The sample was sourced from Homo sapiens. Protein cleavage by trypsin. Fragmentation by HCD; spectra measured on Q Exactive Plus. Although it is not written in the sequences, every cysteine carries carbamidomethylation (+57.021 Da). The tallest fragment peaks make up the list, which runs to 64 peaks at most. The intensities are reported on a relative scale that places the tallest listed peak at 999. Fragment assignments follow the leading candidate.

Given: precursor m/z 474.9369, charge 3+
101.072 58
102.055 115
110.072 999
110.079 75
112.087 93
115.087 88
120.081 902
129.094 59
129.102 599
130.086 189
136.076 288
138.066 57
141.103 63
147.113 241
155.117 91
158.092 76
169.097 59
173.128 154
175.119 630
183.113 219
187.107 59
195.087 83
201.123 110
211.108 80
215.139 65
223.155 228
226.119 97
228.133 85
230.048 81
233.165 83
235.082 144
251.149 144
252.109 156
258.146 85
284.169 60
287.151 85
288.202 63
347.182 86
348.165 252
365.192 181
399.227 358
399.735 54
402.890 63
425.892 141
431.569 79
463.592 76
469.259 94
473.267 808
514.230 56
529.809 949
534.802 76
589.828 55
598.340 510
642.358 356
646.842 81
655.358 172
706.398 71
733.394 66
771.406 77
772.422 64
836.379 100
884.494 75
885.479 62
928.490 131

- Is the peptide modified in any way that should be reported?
  Modifications to report: none.

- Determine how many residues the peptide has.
  11 residues long.

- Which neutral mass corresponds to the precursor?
  Applying (m/z − 1.00728) × 3 yields 1421.789 Da.

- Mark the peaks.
  * 175.119 = y(1)+ +R
* 642.358 = y(5)+
* 399.735 = y(6)++ +R
* 473.267 = y(7)++ +F
* 529.809 = y(8)++ +I
* 598.340 = y(9)++ +H
* 399.227 = y(9)+++
* 655.358 = y(10)++ +N
* 228.133 = b(2)+ +LN
* 365.192 = b(3)+ +H
* 158.092 = y(1)-NH3+
* 928.490 = y(7)-NH3+
* 589.828 = y(9)-NH3++
* 646.842 = y(10)-NH3++
* 211.108 = b(2)-NH3+
* 347.182 = b(3)-H2O+
* 348.165 = b(3)-NH3+
* 469.259 = p-NH3+++
* 223.155 = int. HI-CO
* 226.119 = int. PQ
* 251.149 = int. HI
* 252.109 = int. NH
* 101.072 = immonium Q
* 102.055 = immonium E
* 110.072 = immonium H
* 112.087 = immonium R-NH3
* 120.081 = immonium F

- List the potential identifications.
  LNHIFRPQIER
Est. probability: 0.99